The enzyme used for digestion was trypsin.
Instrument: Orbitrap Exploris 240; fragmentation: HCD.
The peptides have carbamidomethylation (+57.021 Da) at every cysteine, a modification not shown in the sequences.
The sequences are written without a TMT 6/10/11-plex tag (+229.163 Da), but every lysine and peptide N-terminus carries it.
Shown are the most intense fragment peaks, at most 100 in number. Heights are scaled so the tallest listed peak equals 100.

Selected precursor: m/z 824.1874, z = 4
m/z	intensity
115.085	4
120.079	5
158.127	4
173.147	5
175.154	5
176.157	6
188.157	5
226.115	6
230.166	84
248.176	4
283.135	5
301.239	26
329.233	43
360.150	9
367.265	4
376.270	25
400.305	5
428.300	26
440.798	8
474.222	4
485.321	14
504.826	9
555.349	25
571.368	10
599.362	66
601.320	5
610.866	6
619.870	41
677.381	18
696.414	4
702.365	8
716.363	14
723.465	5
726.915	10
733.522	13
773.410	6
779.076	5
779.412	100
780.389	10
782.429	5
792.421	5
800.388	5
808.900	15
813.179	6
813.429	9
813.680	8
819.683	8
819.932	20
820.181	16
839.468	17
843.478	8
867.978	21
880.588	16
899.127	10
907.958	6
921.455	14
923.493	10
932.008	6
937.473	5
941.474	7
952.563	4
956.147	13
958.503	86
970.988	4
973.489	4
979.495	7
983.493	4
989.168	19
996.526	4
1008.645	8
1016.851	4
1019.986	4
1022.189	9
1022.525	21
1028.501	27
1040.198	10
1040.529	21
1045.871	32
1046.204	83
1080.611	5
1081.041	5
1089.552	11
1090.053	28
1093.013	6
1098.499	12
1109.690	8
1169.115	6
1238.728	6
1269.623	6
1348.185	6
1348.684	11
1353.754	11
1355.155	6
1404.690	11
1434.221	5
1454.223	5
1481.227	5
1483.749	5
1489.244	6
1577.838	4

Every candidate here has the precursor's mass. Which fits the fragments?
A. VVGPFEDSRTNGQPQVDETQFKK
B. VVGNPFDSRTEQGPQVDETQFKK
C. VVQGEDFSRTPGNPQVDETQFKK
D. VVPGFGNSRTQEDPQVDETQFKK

B

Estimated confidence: 99%
Labelled peaks:
immonium F	120.079
int. PQ	226.115
tag ion	230.166
int. QGP	283.135
a1	301.239
b1	329.233
int. PFD	360.150
y2 2+	367.265
y1	376.270
a2	400.305
b2	428.300
y3 2+	440.798
int. SRTE	474.222
b3	485.321
y4 2+	504.826
y5 2+	555.349
a4	571.368
b4	599.362
b9 2+	601.320
y6-H2O 2+	610.866
y6 2+	619.870
y7 2+	677.381
b5	696.414
b11 2+	716.363
y8 2+	726.915
y2	733.522
y16 3+	779.412
b12 2+	780.389
y9-NH3 2+	782.429
b13-NH3 2+	800.388
b13 2+	808.900
precursor-H2O 4+	819.683
precursor-NH3 4+	819.932
precursor-NH3 4+ M+1	820.181
y10 2+	839.468
b6	843.478
y11 2+	867.978
y3	880.588
y19 3+	899.127
b15 2+	921.455
y12-NH3 2+	923.493
y12 2+	932.008
b7-NH3	941.474
y21 3+	956.147
b7	958.503
b16 2+	970.988
b22 3+	973.489
y22 3+	989.168
y13 2+	996.526
y4	1008.645
b17-NH3 2+	1019.986
b17 2+	1028.501
b18 2+	1093.013
y5	1109.690
y6	1238.728
y19 2+	1348.185
y19 2+ M+1	1348.684
y7	1353.754